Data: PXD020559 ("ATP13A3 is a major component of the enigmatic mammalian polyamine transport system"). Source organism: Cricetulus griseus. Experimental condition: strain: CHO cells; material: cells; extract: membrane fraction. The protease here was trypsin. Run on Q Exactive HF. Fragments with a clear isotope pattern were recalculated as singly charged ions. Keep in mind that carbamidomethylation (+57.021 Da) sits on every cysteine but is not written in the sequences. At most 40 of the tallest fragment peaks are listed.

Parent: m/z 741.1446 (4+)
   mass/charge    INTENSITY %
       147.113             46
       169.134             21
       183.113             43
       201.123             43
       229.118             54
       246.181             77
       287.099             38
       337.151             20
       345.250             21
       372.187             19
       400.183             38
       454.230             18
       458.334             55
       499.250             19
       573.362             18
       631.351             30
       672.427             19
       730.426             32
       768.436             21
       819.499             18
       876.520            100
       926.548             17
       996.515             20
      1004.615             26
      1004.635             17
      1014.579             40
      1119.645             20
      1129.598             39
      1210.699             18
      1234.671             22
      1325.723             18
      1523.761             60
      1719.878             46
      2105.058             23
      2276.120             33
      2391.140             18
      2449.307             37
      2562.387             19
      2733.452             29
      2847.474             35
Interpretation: IDGNLVIRPYTPVSSDDDKGFVDLVVK
Confidence in the match: secure, 99%
Competing matches: n/a
PTMs: none; Elemental formula: C133H213N33O43; Monoisotopic mass: 2960.5495 Da; Explained intensity: 63%; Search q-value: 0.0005; Residues whose order the peaks leave open: I1-D2, G3-N4, V6-T11, P12-V13, S14-D16
Annotated peaks: 147.113 = y(1); 246.181 = y(2); 345.250 = y(3); 458.334 = y(4); 573.362 = y(5); 672.427 = y(6); 819.499 = y(7); 876.520 = y(8); 1004.615 = y(9); 1119.645 = y(10); 1234.671 = y(11); 1523.761 = y(14); 1719.878 = y(16); 2449.307 = y(22); 2562.387 = y(23); 2733.452 = y(25); 229.118 = b(2); 400.183 = b(4); 201.123 = a(2); 372.187 = a(4); 287.099 = internal DGN